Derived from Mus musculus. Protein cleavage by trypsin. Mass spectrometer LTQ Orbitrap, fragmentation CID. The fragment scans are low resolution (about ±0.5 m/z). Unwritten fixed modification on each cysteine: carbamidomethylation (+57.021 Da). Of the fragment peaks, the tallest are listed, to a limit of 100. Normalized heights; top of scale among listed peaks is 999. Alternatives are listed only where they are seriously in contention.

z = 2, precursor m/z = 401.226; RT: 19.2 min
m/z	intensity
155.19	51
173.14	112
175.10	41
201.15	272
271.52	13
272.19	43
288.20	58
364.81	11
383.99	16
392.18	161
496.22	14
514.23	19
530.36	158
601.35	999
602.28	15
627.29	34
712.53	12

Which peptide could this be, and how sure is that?
* AEAELLR - highly likely, 95%

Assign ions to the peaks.
175.10 y1, 288.20 y2, 530.36 y4, 601.35 y5, 201.15 b2, 272.19 b3, 514.23 b5, 627.29 b6, 496.22 b5-H2O, 173.14 a2, 392.18 p-H2O^2, 602.28 y5 13C